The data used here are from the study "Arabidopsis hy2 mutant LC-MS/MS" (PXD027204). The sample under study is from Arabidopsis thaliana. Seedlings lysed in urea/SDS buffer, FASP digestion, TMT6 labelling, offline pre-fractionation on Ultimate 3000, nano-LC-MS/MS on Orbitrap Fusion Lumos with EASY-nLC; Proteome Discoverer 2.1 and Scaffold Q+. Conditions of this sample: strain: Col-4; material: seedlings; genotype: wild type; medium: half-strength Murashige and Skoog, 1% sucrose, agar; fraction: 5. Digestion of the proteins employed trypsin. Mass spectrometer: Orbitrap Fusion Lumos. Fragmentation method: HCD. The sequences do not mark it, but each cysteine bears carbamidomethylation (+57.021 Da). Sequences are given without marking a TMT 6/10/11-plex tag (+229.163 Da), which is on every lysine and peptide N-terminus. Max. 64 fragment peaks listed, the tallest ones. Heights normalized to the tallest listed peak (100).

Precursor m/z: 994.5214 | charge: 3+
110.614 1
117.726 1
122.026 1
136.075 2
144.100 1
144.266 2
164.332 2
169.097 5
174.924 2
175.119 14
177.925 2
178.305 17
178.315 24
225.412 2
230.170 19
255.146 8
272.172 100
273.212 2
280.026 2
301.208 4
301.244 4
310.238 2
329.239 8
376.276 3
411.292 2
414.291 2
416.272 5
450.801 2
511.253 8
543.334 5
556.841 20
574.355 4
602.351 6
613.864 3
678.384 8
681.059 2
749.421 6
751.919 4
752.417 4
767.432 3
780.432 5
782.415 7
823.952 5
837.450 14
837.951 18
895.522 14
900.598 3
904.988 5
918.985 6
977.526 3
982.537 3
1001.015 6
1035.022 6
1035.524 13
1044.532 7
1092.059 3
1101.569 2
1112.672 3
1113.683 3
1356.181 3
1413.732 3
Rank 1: ALEKPDGGEFGNYYSLPALNDPR, probability 99%
Modifications: only the fixed ones | Elemental formula: C129[13C]8H207N31[15N]2O41 | Precursor error: +2.9 ppm | Matched intensity: 67% | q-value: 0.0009 | Protein match: Aconitate hydratase 1 (ACO1, Q42560) | Protein positions: 13-35
Peak assignments: 272.172: y2 | 556.841: b6 2+ | 230.170: tag ion | 837.951: b12 2+ iso1 | 837.450: b12 2+ | 175.119: y1 | 1035.524: b15-NH3 2+ | 255.146: y2-NH3 | 678.384: b9 2+ | 511.253: internal PALND | 782.415: y7 | 1035.022: b15-H2O 2+ | 918.985: b13 2+ | 169.097: internal PA | 780.432: b11 2+ | 543.334: b3 | 301.208: b1 | 752.417: b10 2+ iso1 | 751.919: b10 2+ | 982.537: y9 | 1113.683: b6 iso1 | 900.598: b4 | 1112.672: b6 | 1092.059: b16-NH3 2+ | 613.864: b8 2+ | 273.212: a1 | 414.291: b2 | 450.801: b4 2+ | 136.075: immonium Y